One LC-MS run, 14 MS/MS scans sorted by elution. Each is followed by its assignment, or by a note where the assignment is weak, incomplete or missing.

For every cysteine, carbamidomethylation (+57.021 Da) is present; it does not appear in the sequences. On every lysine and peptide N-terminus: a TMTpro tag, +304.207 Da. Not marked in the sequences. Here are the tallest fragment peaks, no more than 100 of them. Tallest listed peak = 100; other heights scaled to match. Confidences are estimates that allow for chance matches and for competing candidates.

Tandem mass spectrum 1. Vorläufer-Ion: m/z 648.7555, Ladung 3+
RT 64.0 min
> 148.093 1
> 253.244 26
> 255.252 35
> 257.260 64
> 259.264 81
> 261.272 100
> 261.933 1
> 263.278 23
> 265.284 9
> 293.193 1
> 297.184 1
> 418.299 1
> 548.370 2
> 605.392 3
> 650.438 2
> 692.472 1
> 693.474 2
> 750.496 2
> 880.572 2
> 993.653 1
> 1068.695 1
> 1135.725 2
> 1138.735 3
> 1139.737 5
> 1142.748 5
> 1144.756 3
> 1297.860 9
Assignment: none found

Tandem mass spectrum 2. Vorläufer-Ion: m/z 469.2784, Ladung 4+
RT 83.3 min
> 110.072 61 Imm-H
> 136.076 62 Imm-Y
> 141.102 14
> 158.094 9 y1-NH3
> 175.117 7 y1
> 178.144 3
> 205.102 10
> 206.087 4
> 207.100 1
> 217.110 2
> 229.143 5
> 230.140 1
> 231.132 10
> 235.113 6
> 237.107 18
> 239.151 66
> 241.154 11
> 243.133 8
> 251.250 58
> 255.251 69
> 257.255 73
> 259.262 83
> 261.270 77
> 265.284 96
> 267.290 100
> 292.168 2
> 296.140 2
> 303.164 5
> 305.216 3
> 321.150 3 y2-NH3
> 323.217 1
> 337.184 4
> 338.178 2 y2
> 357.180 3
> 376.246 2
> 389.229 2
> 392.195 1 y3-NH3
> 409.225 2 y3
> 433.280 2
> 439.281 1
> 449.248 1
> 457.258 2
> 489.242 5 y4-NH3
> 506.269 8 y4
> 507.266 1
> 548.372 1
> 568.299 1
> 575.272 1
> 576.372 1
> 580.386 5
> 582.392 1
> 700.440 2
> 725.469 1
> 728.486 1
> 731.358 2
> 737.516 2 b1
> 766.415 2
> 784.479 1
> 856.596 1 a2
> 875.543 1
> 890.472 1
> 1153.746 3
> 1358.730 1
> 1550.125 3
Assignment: KFFLSHPAYR
Estimated probability: 0.70
Competing matches: none of these (prob. 0.30)

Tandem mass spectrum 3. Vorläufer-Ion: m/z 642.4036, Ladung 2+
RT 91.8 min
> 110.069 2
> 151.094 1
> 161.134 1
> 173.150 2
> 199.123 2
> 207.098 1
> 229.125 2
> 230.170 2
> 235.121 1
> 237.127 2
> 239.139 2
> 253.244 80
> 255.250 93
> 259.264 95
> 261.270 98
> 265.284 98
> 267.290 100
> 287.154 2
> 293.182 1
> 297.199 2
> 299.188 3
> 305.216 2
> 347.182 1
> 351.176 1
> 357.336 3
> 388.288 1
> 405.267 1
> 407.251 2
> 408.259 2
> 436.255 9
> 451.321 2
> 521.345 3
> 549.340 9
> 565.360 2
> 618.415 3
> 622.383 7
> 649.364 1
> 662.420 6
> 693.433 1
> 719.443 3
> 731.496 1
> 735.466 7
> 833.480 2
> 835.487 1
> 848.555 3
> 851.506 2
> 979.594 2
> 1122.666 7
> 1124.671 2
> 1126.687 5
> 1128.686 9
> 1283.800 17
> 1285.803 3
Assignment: not identified

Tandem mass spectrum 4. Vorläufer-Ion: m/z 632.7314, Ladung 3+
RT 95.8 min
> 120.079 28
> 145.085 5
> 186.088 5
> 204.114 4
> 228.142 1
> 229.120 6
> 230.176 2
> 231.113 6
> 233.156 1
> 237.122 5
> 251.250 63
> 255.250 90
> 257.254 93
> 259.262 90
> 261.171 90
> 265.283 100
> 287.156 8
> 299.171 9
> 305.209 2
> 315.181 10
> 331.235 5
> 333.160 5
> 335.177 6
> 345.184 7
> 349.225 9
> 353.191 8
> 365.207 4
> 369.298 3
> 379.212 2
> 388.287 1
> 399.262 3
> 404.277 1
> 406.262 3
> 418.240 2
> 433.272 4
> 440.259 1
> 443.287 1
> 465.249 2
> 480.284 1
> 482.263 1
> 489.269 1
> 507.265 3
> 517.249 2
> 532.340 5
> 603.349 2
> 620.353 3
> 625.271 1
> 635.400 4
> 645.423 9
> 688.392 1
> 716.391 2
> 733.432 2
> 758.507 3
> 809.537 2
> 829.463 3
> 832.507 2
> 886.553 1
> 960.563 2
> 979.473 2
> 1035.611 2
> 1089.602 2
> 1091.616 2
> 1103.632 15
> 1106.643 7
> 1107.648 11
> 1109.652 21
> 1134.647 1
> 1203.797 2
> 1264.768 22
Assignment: not identified
Part of the spectrum fits: QVIIQGFR (2+, m/z 632.89): 379.21 y3; 507.27 y4; 532.34 b2; 620.35 y5; 645.42 b3; 733.43 y6; 758.51 b4; 832.51 y7

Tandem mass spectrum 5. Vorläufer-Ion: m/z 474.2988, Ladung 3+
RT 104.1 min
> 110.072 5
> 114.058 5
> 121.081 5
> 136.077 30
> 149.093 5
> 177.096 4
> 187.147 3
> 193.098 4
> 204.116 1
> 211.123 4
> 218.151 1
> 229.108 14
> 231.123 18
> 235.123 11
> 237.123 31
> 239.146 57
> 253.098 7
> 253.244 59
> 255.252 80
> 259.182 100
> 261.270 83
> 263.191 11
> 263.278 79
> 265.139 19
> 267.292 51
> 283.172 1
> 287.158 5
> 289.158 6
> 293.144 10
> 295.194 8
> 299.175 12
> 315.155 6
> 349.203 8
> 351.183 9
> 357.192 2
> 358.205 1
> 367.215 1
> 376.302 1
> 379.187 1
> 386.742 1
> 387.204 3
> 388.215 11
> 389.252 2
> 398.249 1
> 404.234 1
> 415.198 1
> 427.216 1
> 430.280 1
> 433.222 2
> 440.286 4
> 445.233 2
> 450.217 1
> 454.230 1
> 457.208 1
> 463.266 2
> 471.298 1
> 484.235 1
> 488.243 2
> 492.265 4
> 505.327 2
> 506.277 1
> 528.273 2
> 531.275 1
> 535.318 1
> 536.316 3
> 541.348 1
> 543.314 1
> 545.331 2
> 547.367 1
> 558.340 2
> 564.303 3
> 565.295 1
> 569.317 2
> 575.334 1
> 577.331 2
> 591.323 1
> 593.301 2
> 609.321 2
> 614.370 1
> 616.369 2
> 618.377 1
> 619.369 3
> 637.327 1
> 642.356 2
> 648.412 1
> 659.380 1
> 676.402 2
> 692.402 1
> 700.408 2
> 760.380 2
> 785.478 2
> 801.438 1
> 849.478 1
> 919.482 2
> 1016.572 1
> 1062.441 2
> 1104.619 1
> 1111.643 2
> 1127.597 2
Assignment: unidentified

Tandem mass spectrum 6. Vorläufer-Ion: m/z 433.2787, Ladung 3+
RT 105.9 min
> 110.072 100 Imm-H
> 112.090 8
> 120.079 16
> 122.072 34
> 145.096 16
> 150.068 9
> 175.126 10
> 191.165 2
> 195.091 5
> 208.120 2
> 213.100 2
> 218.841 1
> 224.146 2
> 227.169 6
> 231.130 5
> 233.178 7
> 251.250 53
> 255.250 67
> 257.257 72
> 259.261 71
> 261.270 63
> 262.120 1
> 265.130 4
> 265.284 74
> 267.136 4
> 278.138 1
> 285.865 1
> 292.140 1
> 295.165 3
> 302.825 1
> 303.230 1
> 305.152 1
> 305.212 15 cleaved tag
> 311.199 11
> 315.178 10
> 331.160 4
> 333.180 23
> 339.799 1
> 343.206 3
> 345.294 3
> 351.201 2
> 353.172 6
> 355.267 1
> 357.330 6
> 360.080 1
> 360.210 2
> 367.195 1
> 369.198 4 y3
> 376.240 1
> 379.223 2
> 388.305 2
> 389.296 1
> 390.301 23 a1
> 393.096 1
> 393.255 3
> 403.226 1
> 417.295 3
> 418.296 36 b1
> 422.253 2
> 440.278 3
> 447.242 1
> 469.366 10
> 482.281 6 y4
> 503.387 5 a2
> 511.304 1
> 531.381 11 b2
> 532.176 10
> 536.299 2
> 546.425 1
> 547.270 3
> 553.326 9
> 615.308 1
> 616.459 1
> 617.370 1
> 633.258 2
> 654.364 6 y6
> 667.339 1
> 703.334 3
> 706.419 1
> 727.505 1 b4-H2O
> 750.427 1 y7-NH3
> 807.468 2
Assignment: LILTALGHR
Estimated probability: 0.70
Competing matches: none of these (prob. 0.30)

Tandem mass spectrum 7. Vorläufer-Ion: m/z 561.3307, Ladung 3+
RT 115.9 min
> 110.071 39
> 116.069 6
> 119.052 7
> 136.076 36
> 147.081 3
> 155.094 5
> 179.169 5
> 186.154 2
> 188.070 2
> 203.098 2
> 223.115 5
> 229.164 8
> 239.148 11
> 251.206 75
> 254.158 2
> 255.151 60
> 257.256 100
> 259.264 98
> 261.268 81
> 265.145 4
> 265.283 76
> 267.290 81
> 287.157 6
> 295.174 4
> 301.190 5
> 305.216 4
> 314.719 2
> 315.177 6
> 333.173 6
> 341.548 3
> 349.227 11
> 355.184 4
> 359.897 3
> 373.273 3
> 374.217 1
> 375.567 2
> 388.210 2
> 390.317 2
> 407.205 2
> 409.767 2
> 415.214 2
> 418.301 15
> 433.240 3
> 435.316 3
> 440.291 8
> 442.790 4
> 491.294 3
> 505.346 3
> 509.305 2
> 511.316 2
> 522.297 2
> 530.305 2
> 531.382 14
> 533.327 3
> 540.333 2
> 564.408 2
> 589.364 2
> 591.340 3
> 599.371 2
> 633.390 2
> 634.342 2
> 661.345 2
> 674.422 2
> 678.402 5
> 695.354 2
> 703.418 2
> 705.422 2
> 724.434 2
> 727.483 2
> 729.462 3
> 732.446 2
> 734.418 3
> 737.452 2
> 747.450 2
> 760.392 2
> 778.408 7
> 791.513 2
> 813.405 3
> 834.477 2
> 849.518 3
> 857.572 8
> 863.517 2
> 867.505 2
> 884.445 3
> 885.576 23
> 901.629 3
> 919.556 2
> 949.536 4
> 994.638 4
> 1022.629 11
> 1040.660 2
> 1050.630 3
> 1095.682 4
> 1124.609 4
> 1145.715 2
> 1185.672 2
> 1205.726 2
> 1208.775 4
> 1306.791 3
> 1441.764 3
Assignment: no reliable match

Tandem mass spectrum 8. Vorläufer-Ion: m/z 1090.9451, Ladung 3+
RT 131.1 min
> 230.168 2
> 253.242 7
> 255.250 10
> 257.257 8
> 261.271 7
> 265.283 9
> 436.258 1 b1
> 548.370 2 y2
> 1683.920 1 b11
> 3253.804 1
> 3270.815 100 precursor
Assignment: MPSFGVSSPGKPTVDASLDVAAPK
Estimated probability: 0.60
Competing matches: none of these (prob. 0.40)

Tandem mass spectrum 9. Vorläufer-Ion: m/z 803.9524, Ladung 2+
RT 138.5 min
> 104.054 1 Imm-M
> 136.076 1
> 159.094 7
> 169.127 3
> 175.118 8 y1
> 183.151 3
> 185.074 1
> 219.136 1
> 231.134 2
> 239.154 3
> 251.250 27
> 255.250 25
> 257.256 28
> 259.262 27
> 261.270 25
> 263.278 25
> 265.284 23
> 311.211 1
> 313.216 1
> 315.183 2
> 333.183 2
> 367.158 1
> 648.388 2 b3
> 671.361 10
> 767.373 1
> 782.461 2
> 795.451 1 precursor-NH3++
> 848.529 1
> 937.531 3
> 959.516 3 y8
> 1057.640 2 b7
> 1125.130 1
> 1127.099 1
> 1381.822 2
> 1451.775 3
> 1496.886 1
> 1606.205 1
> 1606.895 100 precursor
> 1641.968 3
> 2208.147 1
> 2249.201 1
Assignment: ELTPLQAMMLR
Estimated probability: 0.35
Competing matches: none of these (prob. 0.65)

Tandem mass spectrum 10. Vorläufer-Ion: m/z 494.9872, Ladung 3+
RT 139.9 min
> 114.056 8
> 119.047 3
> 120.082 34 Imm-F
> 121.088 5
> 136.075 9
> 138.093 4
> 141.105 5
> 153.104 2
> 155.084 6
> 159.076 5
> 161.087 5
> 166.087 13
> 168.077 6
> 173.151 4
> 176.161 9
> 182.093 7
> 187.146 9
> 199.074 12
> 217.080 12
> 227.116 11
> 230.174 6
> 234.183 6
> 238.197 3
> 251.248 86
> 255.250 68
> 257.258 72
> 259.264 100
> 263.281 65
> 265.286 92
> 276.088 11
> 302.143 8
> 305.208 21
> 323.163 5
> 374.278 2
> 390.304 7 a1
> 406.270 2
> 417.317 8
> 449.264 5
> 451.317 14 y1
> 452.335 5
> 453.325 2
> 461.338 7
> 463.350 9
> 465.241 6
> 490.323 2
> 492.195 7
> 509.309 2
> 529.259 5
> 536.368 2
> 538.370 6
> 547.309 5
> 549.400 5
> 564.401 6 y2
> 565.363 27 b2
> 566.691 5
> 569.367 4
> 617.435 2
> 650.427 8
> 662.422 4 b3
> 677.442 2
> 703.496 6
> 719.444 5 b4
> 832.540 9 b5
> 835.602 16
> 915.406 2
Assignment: LFPGLSIK
Estimated probability: 0.70
Competing matches: none of these (prob. 0.30)

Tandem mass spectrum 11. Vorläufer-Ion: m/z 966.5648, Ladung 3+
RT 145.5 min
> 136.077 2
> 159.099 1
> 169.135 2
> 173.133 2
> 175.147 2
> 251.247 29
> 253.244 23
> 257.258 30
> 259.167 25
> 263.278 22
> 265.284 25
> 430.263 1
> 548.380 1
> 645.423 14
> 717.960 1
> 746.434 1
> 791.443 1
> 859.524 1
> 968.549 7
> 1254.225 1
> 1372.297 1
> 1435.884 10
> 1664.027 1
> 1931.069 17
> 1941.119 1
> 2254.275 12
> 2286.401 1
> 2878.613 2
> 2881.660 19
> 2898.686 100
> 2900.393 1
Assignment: none found
Part of the spectrum fits: SPVASIVYDLNPNFKPPK (3+, m/z 966.90): 645.42 y3; 746.43 b5; 859.52 b6; 1435.88 y7; 1941.12 y11; 2254.28 b15

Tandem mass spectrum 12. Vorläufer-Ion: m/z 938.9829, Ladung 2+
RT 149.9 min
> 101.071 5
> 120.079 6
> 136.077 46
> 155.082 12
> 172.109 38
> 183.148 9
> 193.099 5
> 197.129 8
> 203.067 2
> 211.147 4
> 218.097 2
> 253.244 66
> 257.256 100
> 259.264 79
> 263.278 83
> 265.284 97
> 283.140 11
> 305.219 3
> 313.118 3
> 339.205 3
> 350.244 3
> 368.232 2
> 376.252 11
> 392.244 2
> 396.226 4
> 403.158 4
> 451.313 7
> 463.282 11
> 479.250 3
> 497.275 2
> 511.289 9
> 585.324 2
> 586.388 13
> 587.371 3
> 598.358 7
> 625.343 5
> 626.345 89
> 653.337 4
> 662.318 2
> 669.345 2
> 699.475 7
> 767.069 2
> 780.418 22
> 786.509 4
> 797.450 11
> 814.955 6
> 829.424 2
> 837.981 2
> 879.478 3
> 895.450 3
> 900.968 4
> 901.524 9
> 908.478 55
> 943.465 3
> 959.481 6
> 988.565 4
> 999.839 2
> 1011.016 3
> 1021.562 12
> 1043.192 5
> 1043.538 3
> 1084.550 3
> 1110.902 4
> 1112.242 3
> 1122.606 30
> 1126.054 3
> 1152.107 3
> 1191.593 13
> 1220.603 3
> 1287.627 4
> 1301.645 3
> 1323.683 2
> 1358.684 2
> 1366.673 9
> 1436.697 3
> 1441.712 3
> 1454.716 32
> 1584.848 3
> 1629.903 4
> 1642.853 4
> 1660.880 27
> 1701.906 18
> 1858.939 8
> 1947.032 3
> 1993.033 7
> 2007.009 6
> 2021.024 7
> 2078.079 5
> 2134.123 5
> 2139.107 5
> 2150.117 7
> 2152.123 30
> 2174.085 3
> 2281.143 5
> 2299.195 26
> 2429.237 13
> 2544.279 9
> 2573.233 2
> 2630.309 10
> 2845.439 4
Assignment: none found

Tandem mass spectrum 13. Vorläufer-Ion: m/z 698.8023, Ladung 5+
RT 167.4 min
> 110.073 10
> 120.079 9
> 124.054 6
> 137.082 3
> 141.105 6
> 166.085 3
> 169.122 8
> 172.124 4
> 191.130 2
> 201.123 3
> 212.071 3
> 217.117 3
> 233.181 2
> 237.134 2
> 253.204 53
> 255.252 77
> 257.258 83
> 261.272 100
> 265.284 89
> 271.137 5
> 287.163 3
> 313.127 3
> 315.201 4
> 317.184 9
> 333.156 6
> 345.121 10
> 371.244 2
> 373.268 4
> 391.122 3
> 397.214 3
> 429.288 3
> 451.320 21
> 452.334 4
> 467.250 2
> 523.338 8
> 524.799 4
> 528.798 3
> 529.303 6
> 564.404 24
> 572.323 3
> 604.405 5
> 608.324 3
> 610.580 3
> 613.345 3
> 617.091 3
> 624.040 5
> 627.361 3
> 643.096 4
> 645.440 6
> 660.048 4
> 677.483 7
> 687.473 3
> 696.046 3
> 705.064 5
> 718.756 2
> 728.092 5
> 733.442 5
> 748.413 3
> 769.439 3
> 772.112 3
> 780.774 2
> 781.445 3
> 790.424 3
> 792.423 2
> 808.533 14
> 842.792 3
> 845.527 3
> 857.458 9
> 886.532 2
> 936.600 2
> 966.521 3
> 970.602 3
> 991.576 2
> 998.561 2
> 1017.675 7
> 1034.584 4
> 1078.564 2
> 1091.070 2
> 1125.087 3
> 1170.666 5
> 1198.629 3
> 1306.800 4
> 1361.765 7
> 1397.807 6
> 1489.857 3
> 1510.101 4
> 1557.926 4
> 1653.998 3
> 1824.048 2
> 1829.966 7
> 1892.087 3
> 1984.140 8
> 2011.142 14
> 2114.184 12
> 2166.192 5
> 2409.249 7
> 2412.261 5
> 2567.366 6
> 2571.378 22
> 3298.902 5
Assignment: unassigned

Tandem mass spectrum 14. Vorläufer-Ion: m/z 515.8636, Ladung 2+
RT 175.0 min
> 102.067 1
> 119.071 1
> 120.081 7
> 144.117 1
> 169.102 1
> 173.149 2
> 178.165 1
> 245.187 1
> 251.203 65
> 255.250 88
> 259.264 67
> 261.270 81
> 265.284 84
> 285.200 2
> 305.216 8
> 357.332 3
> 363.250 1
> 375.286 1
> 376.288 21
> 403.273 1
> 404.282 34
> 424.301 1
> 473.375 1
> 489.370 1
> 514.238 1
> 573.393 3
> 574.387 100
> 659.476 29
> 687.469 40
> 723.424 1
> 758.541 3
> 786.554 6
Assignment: unassigned

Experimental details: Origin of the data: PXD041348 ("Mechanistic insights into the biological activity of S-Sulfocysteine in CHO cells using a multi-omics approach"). organism=Cricetulus griseus. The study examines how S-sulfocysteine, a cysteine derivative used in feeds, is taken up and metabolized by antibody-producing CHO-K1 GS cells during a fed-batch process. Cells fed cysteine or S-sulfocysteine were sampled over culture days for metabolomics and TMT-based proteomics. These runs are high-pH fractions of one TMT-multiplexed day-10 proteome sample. Conditions of this sample: run type: fraction series; strain: CHO-K1 GS; material: cells; extract: tryptic peptides, high pH reversed-phase fraction; fraction: fraction 4. Proteins were proteolysed with trypsin. Tandem mass spectra were obtained on timsTOF Pro.